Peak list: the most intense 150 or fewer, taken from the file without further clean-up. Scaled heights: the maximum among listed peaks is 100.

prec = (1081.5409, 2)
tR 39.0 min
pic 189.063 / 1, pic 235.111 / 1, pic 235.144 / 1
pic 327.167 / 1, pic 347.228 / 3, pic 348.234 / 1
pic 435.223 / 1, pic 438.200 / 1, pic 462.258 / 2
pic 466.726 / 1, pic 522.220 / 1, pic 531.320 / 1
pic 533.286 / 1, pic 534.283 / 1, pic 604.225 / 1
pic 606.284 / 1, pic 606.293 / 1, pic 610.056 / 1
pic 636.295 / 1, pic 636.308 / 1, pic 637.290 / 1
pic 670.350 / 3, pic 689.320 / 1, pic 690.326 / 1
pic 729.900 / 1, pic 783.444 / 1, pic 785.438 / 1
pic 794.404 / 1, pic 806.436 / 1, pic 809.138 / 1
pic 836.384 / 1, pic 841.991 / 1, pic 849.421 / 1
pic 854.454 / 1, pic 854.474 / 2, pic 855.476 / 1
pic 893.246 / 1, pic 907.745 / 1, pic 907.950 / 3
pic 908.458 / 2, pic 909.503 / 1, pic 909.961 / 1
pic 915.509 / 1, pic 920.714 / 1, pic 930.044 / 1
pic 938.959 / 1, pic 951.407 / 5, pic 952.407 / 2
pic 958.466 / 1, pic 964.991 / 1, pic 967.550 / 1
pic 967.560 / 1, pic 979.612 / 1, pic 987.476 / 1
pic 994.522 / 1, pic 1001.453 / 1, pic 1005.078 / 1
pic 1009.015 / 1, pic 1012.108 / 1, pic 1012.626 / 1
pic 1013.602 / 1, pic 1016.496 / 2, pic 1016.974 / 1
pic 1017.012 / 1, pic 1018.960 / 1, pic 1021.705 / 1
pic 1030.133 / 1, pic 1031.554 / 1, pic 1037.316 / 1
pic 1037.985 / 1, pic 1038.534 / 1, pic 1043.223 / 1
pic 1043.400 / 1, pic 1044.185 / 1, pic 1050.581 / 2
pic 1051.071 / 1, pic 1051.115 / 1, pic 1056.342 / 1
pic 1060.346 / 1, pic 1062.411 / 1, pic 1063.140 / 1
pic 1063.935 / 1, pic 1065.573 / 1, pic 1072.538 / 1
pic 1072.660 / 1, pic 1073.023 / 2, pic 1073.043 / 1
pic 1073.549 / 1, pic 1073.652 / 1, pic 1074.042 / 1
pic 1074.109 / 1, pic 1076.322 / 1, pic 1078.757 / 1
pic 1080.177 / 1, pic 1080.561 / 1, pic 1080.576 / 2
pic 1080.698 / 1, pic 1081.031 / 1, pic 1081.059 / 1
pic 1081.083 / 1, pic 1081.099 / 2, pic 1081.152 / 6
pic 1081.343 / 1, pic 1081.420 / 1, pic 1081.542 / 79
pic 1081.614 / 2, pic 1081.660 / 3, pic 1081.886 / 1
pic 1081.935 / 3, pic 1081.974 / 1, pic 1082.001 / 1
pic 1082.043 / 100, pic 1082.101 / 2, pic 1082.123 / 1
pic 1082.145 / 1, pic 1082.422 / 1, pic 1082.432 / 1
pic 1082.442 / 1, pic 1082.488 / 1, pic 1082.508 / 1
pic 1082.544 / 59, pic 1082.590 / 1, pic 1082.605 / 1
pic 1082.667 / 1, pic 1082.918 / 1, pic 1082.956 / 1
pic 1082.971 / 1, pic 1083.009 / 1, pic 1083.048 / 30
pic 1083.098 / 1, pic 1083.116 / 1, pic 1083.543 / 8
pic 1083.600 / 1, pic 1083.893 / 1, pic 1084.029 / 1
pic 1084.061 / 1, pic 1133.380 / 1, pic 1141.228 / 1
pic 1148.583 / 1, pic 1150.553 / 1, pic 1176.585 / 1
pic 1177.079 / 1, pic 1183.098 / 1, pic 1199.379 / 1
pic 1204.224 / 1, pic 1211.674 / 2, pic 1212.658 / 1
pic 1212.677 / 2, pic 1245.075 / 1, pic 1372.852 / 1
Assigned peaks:
ion	m/z
y3 +SKL	347.228
y4 +D	462.258
y5 +A	533.286
y6 +H	670.350
y7 +I	783.444
y8 +A	854.474
y9 +I	967.560
y11 +PF	1211.674
y17²⁺	907.950
b2 +FS	235.111
b4 +IS	435.223
b6 +NS	636.295
b8 +AE	836.384
b9 +D	951.407
b7-H2O	689.320
p-H2O²⁺	1072.538
p-NH3²⁺	1073.023
p²⁺	1081.542
y3 M+1	348.234
y8 M+1	855.476
y17²⁺ M+1	908.458
b9 M+1	952.407
p-H2O²⁺ M+1	1073.043
p-H2O²⁺ M+2	1073.549
p-H2O²⁺ M+3	1074.042
y11 M+1	1212.677
Hits:
1) FSISNSAEDPFIAIHADSKL | 0.99
Modifications: none
Precursor error: -0.9 ppm
Share of listed intensity explained: 28%
Bond coverage: 13 of 19
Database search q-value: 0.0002
Order not shown by the fragments: F1-S2, N5-S6, A7-E8, P10-F11, S18-L20

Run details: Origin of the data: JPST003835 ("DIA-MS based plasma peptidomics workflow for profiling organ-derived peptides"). The sample was sourced from Mus musculus. The sample: material: pancreas; extract: endogenous peptide extract. Protease: none. The experiment used timsTOF HT as its mass spectrometer.